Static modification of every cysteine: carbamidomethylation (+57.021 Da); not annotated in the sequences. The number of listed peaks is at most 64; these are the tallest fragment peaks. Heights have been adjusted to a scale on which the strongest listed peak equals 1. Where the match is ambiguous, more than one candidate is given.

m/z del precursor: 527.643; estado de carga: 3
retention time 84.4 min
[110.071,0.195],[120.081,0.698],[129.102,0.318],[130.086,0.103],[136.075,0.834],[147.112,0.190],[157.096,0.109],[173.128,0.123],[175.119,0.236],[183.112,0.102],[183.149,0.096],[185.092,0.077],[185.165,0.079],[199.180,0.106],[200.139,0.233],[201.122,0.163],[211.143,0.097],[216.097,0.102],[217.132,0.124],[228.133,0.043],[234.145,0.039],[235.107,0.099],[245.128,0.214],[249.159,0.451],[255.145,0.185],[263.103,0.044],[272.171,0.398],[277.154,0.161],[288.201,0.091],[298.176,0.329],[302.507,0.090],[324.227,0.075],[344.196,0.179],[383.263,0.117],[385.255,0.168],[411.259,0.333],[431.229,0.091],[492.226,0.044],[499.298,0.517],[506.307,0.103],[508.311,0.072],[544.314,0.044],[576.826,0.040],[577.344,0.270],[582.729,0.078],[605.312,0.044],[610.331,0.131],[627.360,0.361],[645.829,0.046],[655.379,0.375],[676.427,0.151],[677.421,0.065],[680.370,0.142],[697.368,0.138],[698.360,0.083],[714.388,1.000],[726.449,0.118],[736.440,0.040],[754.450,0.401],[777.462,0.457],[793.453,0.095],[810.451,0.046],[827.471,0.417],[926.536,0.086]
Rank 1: SPLLPFVLSQNLPR
P(correct): 99%
Modified residues: none
Molecular formula: C74H121N19O19
Bonds covered: 12 of 13
Protein: Ubiquitin conjugation factor E4 B (100118546, A0A7M7H8F2)
Residues: 340-353
Order not shown by the fragments: S1-P2
What each peak is:
714.388 y6
120.081 immonium F
499.298 y4
827.471 y7
754.450 b7
272.171 y2
655.379 b6
627.360 y5
411.259 b4
298.176 b3
175.119 y1
200.139 internal NL-CO
245.128 internal PF
255.145 y2-NH3
344.196 internal PFV
385.255 y3
201.122 internal LS
697.368 y6-NH3
610.331 y5-NH3
217.132 internal PF-CO
173.128 internal LS-CO
726.449 a7
383.263 a4
157.096 a2
216.097 internal SQ
183.112 internal LS-H2O
211.143 internal PL
183.149 internal PL-CO
926.536 y8
185.092 b2
324.227 internal PLL
508.311 b5
810.451 y7-NH3
544.314 internal PFVLS
228.133 internal NL
736.440 b7-H2O
576.826 y10-H2O++

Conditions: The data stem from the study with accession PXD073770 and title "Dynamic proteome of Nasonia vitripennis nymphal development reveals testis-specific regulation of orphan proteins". Sample: Nasonia vitripennis. Proteins were subjected to digestion with trypsin. The instrument used was Q Exactive HF.